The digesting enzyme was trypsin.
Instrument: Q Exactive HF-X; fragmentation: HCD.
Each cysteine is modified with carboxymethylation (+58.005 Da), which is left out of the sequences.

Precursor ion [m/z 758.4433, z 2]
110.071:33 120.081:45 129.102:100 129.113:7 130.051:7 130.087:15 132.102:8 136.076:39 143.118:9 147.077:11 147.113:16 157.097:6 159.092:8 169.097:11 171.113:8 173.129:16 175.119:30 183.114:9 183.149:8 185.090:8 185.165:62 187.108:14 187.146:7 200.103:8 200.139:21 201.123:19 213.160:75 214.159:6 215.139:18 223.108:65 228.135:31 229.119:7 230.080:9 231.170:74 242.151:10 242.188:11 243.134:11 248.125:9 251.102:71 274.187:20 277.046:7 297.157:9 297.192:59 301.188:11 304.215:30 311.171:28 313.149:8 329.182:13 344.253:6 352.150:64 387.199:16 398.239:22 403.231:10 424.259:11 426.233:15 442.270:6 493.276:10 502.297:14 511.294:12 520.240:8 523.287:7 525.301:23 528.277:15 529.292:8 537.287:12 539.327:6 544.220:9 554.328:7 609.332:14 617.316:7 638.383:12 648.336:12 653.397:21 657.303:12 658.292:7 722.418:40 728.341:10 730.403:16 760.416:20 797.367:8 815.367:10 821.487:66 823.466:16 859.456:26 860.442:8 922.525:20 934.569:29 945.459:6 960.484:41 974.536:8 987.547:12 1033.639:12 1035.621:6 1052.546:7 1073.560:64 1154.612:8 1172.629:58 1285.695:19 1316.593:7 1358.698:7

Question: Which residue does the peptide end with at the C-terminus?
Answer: L/I (leucine or isoleucine).

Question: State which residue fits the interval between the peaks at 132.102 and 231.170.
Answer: A gap of 99.068 fits valine (V), residue mass 99.068.

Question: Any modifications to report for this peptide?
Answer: No modification to report.

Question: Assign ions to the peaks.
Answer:
y1 +I 132.10
y2 +V 231.17
y3 +I 344.25
b2 +SY 251.10
b3 +T 352.15
b5 +PA 520.24
b6 +K 648.34
b9 +PSQ 960.48
b10 +L 1073.56
b10^2 537.29
b11 +V 1172.63
y2-H2O 213.16
b10-H2O^2 528.28
b11-H2O 1154.61
a2 223.11
internal PAK 297.19
internal SQL-H2O 311.17
internal PSQ 313.15
internal SQL 329.18
internal TPAK 398.24
internal PSQL 426.23
internal PSQLV 525.30
internal PAKPSQ 609.33
internal PSQLVI 638.38
immonium Y 136.08

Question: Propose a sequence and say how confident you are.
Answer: SYTPAKPSQLVIVI
Confidence: 0.99

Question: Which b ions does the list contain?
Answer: b2, b3, b5, b6, b9, b10 and b11.

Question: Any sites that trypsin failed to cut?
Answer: Zero.